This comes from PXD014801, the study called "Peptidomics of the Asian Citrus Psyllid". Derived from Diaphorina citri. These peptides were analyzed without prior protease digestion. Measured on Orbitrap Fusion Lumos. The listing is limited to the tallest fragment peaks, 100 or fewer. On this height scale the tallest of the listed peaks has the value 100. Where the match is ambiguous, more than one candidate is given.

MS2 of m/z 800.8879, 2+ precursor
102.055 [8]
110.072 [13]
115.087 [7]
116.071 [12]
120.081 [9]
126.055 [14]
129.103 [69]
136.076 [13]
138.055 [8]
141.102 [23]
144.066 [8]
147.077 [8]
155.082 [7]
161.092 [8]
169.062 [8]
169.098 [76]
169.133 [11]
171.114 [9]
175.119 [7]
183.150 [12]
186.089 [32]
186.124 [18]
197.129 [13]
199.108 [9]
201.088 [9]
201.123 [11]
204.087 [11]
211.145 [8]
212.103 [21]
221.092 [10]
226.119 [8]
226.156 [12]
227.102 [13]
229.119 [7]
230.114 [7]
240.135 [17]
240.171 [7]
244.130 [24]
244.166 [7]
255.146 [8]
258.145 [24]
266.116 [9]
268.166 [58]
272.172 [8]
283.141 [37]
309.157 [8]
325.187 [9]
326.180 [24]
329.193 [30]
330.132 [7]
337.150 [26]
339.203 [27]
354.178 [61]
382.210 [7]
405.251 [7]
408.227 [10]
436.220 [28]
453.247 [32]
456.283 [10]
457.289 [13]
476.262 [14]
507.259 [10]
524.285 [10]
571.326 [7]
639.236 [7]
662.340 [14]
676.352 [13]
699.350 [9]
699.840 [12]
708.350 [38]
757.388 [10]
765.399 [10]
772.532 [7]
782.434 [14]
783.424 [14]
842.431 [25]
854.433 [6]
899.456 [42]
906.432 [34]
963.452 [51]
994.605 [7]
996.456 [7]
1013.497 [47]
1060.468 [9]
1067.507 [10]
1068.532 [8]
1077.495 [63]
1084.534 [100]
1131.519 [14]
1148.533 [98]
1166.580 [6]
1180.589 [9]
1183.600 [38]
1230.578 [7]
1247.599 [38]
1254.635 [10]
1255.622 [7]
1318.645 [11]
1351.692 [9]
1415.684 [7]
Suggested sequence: ANPAVANGPM[Oxidation]WFGPR
ID confidence: 98%
Modifications: oxidation on M10 | Molecular formula: C72H105N21O19S | Monoisotopic mass: 1599.7616 Da | Mass error: -0.2 ppm | Cleavages seen: 12 of 14 | Measured neutral mass: 1599.761 Da | Residues whose order the peaks leave open: A1-N2, P9-M10
Explained peaks: y1 175.119 | y2 272.172 | y3 329.193 | y4 476.262 | y5 662.340 | y7 906.432 | y8 963.452 | y9 1077.495 | y10 1148.533 | y11 1247.599 | y12 1318.645 | y13 1415.684 | y13++ 708.350 | b2 186.089 | b3 283.141 | b4 354.178 | b5 453.247 | b6 524.285 | y7-CH4SO 842.431 | y8-CH4SO 899.456 | y9-CH4SO 1013.497 | y9-NH3 1060.468 | y10-CH4SO 1084.534 | y11-CH4SO 1183.600 | y11-NH3 1230.578 | y12-CH4SO 1254.635 | y13-CH4SO 1351.692 | y13-CH4SO++ 676.352 | y13-NH3++ 699.840 | b2-NH3 169.062 | b3-NH3 266.116 | b4-NH3 337.150 | b5-NH3 436.220 | b6-NH3 507.259 | a3 255.146 | a4 326.180 | PAV internal 268.166 | PAVA internal 339.203 | NPAV internal 382.210 | imm F 120.081